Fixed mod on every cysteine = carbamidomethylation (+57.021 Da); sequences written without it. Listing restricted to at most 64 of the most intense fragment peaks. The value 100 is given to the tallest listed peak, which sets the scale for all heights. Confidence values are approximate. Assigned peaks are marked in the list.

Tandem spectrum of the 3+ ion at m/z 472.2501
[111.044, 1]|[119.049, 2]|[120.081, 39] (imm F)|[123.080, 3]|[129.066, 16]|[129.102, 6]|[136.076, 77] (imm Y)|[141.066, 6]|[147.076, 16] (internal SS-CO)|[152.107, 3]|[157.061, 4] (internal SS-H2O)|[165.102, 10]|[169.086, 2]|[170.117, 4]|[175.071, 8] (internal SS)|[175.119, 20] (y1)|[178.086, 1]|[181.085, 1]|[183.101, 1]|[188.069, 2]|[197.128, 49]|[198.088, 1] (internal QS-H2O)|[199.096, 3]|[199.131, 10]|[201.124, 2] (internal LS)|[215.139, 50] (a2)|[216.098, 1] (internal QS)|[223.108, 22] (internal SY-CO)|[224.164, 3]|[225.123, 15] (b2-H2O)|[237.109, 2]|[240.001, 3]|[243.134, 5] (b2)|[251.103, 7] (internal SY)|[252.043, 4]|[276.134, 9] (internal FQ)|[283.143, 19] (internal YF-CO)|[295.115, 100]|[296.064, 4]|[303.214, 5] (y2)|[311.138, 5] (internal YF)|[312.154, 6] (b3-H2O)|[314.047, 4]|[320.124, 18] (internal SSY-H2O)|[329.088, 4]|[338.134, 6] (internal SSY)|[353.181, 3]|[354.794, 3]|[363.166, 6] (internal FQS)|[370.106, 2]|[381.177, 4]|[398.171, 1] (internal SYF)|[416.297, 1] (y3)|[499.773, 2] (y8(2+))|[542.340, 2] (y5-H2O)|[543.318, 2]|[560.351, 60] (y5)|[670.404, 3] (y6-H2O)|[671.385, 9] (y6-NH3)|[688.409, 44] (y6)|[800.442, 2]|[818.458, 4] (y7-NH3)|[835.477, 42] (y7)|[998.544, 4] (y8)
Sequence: ELSSYFQSGLKR
Estimated confidence: very high, 99%
Share of listed intensity explained: 67%
Bond coverage: 8 of 11
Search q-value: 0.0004
Residues the ladder does not order: E1-L2, S8-G9

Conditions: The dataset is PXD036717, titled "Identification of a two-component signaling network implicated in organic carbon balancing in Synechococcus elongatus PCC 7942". The sample material stems from Synechococcus elongatus PCC 7942 = FACHB-805. Conditions of this sample: strain: PCC 7942; material: cells; genotype: sucrose export strain (CscB-SPS); extract: streptavidin-enriched biotinylated proteins; comparison: CikB-APEX2 bait versus parent strain without fusion. The protease used was trypsin. Mass spectrometer: Q Exactive. Peaks come from MaxQuant's processed lists, in which most multiply charged fragments are given as 1+.